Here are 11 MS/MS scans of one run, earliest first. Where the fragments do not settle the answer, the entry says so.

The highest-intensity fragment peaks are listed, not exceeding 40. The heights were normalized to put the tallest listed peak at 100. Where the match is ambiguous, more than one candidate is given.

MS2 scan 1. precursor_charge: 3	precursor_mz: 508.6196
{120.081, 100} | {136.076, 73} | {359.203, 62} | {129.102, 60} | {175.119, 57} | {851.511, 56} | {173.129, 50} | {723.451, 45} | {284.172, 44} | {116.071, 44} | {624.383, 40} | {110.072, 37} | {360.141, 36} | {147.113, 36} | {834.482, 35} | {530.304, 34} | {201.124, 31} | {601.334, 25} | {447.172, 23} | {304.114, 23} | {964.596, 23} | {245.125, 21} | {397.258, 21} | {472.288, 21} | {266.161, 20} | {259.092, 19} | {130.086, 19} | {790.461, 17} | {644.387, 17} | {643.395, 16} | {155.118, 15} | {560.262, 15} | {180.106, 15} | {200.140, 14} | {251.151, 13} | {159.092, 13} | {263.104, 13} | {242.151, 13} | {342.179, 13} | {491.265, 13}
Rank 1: LSTDE(me)IQVNIIHK
Est. probability: 75%
Lower-ranked matches: LSTD(me)EIQVNIIHK (confidence 15%)
Protein match: Translation initiation factor IF-2 (infB, A0A1H4MT72)
Fragment matches (best match):
147.113: y1
284.172: y2
397.258: y3
624.383: y5
723.451: y6
851.511: y7
964.596: y8
201.124: b2
560.262: b5
129.102: y1-H2O
130.086: y1-NH3
266.161: y2-H2O
834.482: y7-NH3
173.129: a2
304.114: int(STD)
342.179: int(QVN)
360.141: int(TDE(me))
447.172: int(STDE(me))
110.072: immonium H

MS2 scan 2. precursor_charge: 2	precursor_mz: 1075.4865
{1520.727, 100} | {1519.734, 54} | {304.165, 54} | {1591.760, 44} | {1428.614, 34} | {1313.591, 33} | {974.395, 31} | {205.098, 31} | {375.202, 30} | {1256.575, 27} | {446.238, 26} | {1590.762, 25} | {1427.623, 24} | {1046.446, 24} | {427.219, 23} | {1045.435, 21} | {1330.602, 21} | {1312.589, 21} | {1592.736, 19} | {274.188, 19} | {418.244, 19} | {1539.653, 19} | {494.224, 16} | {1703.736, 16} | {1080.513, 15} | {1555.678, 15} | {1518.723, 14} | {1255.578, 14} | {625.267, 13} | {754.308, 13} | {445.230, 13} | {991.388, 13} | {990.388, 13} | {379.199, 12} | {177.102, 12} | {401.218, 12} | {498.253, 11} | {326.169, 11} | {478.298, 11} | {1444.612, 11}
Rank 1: GFVAAM(ox)QN(deam)GPLAGYEMDTMK selected as M+2
Est. probability: 90%
Elemental formula: C92H142N22O31S3
Fragment matches:
379.199: y3
494.224: y4
625.267: y5
754.308: y6
974.395: y8
1045.435: y9
1255.578: y11
1312.589: y12
1427.623: y13
1555.678: y14
205.098: b2
304.165: b3
375.202: b4
446.238: b5
177.102: a2
418.244: a5
1046.446: y9 isotope
1256.575: y11 isotope
1313.591: y12 isotope
1428.614: y13 isotope

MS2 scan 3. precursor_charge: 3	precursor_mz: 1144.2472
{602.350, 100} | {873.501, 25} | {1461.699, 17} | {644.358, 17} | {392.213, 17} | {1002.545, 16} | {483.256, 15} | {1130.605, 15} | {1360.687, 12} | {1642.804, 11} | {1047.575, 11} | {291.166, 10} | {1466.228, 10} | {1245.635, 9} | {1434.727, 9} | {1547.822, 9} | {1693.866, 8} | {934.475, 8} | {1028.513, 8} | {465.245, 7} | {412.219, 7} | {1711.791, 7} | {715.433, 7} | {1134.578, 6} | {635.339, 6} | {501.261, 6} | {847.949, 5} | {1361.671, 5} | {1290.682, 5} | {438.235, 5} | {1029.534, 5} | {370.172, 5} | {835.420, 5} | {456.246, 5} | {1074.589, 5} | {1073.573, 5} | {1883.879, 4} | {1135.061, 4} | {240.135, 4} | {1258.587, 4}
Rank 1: GSITAAPTTPGHMLVITASYTDDGGE(me)GTIPLTGSK
Est. probability: 35%
Fragment matches:
291.166: y3
392.213: y4
602.350: y6
715.433: y7
873.501: y9
1073.573: y11
1130.605: y12
1245.635: y13
1461.699: y15
1711.791: y17
1883.879: y19
501.261: b6
1434.727: b15
1547.822: b16
1642.804: b34^2
240.135: b3-H2O
412.219: b5-H2O
483.256: b6-H2O
456.246: int(PLTGS)

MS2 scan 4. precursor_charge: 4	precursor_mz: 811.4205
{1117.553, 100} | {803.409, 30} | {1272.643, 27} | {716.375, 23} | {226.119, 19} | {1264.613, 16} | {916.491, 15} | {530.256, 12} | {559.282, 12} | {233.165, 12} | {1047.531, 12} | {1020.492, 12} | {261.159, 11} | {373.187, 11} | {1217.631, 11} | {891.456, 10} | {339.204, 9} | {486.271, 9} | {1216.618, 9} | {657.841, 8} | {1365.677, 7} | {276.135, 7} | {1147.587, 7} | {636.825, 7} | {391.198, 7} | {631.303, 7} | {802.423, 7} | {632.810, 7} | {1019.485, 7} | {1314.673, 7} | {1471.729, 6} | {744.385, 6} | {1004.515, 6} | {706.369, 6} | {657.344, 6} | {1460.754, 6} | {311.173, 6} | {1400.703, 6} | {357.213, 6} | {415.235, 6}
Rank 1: KTTMTLNVNSGVVDPNVAGAPQMLSPLEMAR selected as M+1
Est. probability: 85%
Elemental formula: C137H233N39O45S3
Fragment matches:
716.375: y6
803.409: y7
916.491: y8
1047.531: y9
1272.643: y11
636.825: y11^2
1400.703: y13
1471.729: y14
891.456: y17^2
1147.587: b11
226.119: int(GAP)
311.173: int(PNV)
373.187: int(QML)

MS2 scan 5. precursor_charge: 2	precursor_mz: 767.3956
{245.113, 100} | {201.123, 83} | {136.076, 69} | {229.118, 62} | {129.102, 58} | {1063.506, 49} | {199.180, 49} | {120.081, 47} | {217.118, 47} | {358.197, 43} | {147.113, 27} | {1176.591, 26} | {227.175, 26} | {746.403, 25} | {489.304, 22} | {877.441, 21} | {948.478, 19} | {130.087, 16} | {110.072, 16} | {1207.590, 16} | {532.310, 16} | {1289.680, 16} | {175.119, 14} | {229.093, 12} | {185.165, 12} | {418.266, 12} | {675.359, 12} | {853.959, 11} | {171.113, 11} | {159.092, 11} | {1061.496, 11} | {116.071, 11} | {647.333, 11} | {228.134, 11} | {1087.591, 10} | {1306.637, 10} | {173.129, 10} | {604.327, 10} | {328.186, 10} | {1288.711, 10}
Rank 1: TE(me)LIDAMAADAGITK
Est. probability: 85%
Elemental formula: C65H112N16O24S
Fragment matches:
147.113: y1
418.266: y4
489.304: y5
604.327: y6
675.359: y7
746.403: y8
877.441: y9
948.478: y10
1063.506: y11
1176.591: y12
1289.680: y13
245.113: b2
358.197: b3
129.102: y1-H2O
130.087: y1-NH3
217.118: a2
171.113: int(GI)
199.180: int(LI-CO)
201.123: int(ID-CO)
227.175: int(LI)
229.118: int(ID)

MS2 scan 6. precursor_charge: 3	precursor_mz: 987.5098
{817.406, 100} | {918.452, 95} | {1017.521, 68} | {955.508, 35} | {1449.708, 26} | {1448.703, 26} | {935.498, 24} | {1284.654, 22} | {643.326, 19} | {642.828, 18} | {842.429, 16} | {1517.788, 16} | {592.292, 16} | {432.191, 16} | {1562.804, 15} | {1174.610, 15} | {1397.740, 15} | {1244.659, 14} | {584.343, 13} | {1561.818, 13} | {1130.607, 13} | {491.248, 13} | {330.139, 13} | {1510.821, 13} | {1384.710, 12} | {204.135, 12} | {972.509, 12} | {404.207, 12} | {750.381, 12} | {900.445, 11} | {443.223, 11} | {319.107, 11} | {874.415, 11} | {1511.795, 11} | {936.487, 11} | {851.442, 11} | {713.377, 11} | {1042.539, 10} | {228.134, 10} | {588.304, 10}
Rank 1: NLKEVEEISNQIIGM(ox)NLVTPQTSAEGK selected as M+2
Est. probability: 99%
Elemental formula: C125H212N34O46S
Fragment matches:
204.135: y2
404.207: y4
491.248: y5
592.292: y6
817.406: y8
918.452: y9
1017.521: y10
1130.607: y11
1244.659: y12
1448.703: y14
1561.818: y15
228.134: b2
584.343: b5
713.377: b6
842.429: b7
955.508: b8
1042.539: b9
1284.654: b11
642.828: b11^2
1397.740: b12
1510.821: b13
900.445: y9-H2O
1384.710: y14-CH4SO
319.107: int(GM(ox)N)
330.139: int(SNQ)
432.191: int(IGM(ox)N)
443.223: int(ISNQ)
643.326: b11^2 isotope
1449.708: y14 isotope

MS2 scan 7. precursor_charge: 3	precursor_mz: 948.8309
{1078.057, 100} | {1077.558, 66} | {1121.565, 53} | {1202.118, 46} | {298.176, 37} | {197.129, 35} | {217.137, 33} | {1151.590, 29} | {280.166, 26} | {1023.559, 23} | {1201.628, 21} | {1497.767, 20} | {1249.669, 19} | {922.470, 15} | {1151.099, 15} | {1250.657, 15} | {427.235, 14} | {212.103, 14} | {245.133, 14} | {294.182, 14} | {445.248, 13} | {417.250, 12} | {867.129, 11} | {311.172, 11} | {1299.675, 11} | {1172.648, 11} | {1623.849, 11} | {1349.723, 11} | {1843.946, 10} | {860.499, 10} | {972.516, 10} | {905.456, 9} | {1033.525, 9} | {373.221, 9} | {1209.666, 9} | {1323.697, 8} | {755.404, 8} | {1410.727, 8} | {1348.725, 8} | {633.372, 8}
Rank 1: IMPVTFPNVGYGFAVKPQQETMLFK selected as M+2
Est. probability: 90%
Elemental formula: C134H204N30O34S2
Fragment matches:
294.182: y2
1121.565: y9
1249.669: y10
1348.725: y11
1623.849: y14
1843.946: y16
922.470: y16^2
1077.558: y19^2
1151.099: y20^2
1201.628: y21^2
1299.675: y23^2
245.133: b2
311.172: y5-H2O^2
217.137: a2
280.166: int(PVT-H2O)
298.176: int(PVT)
445.248: int(PVTF)
1078.057: y19^2 isotope
1349.723: y11 isotope

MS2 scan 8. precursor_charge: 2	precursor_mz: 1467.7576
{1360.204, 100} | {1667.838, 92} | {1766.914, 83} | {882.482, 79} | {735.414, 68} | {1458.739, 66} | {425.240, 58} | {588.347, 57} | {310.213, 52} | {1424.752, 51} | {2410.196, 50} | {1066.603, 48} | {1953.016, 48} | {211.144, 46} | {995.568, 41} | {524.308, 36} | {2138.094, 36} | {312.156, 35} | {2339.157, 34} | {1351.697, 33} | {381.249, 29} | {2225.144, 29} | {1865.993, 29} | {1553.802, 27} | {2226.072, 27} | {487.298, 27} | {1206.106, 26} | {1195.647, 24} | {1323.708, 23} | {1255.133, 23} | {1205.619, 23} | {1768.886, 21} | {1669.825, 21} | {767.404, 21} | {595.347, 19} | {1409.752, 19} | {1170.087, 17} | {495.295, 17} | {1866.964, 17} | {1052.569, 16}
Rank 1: DVPLVANSGQSVVNETQEALFFTSRPK selected as M+1
Est. probability: 99%
Elemental formula: C129H205N35O43
Fragment matches:
487.298: y4
588.347: y5
735.414: y6
882.482: y7
995.568: y8
1066.603: y9
1195.647: y10
1323.708: y11
1424.752: y12
1553.802: y13
1667.838: y14
1766.914: y15
1865.993: y16
1953.016: y17
2138.094: y19
2225.144: y20
2339.157: y21
1170.087: y21^2
2410.196: y22
1205.619: y22^2
1255.133: y23^2
1360.204: y25^2
1409.752: y26^2
312.156: b3
425.240: b4
524.308: b5
595.347: b6
1351.697: y25-NH3^2
1458.739: precursor-NH3^2
211.144: int(PL)
310.213: int(VPL)
381.249: int(PLVA)
495.295: int(PLVAN)

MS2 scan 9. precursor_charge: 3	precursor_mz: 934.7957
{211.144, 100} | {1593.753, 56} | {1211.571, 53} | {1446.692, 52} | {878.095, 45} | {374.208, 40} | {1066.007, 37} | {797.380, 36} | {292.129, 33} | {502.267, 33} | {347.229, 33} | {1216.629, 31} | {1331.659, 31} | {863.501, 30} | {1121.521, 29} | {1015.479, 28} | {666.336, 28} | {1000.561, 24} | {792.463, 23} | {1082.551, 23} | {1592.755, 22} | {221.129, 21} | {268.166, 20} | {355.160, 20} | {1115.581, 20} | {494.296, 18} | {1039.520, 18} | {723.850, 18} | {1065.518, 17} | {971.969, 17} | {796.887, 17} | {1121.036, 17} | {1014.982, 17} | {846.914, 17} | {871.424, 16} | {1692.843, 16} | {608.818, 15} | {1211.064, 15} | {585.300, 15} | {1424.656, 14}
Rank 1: AVPIYQTSSYVFN(deam)DTDHAANLFSLK
Est. probability: 99%
Elemental formula: C128H188N30O41 | Protein match: O-acetylhomoserine sulfhydrylase (SAMN05192540_0407, A0A1H4JKG6)
Fragment matches:
347.229: y3
494.296: y4
792.463: y7
863.501: y8
1000.561: y9
1115.581: y10
1216.629: y11
608.818: y11^2
1331.659: y12
666.336: y12^2
1446.692: y13
723.850: y13^2
1593.753: y14
797.380: y14^2
1692.843: y15
846.914: y15^2
971.969: y17^2
1015.479: y18^2
1066.007: y19^2
1211.571: y21^2
878.095: y23^3
268.166: b3
1121.036: y20-H2O^2
1121.521: y20-NH3^2
211.144: int(PI)
292.129: int(YQ)
374.208: int(PIY)
502.267: int(PIYQ)

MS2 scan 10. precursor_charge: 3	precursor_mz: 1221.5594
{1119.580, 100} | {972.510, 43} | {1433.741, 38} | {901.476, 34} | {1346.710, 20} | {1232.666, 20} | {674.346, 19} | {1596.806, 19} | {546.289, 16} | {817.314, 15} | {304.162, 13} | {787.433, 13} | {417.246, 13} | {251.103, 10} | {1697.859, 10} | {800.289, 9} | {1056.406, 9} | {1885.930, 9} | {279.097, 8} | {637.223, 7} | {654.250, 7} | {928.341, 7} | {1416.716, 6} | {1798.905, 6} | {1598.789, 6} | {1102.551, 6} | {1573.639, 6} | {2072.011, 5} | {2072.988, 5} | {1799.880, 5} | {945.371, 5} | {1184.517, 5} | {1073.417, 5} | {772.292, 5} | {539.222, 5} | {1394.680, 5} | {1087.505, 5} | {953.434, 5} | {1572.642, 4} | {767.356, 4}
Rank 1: DYFNNYQGATMN(deam)GIWSTTYSNIFANLQEIER selected as M+1
Est. probability: 80%
Lower-ranked matches: DYFNNYQGATMNGIWSTTYSNIFANLQEIER selected as M+2 (confidence 5%)
Fragment matches (best match):
304.162: y2
417.246: y3
546.289: y4
674.346: y5
787.433: y6
901.476: y7
972.510: y8
1119.580: y9
1232.666: y10
1346.710: y11
1433.741: y12
1596.806: y13
1697.859: y14
1798.905: y15
1885.930: y16
2072.011: y17
279.097: b2
654.250: b5
817.314: b6
945.371: b7
1102.551: y9-NH3
1416.716: y12-NH3
637.223: b5-NH3
800.289: b6-NH3
928.341: b7-NH3
1056.406: b9-NH3
1572.642: b14-H2O
1573.639: b14-NH3
251.103: a2
539.222: int(YFNN)

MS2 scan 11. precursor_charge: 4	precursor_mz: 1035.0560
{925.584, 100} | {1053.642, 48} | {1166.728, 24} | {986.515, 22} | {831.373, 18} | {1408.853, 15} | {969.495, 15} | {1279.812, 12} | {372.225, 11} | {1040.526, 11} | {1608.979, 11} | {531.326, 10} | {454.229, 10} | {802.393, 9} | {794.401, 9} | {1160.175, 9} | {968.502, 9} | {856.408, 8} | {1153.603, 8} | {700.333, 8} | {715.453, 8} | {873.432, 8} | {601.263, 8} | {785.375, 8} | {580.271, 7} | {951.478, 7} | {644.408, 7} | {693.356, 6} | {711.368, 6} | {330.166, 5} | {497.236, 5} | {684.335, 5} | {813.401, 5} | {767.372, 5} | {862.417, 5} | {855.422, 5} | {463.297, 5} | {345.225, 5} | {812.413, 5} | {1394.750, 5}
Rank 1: TTDVTGNIALPAGVEM(ox)VMPGDNLTITVELIQPIALSVGLR selected as M+2
Est. probability: 30%
Lower-ranked matches: TTDVTGNIALPAGVEMVM(ox)PGDNLTITVELIQPIALSVGLR selected as M+2 (confidence 30%); TTDVTGNIALPSGVEMVMPGDNLTITVELIQPIALSVGLR selected as M+2 (confidence 25%)
Fragment matches (best match):
345.225: y3
531.326: y5
644.408: y6
715.453: y7
925.584: y9
463.297: y9^2
1053.642: y10
1166.728: y11
1279.812: y12
1408.853: y13
1608.979: y15
1160.175: y22^2
802.393: b8
873.432: b9
986.515: b10
785.375: b8-NH3
855.422: b9-H2O
856.408: b9-NH3
968.502: b10-H2O
969.495: b10-NH3
330.166: int(TVE)
454.229: int(PAGVE)
497.236: int(PGDNL)
601.263: int(PAGVEM(ox))

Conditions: Sample source (organism): Maribacter sp. MAR_2009_72. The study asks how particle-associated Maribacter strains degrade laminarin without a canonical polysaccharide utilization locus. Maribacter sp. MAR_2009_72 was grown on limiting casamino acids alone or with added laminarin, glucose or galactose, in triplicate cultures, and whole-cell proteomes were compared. The digesting enzyme was trypsin. Fragment spectra were generated by HCD and measured on Q Exactive HF.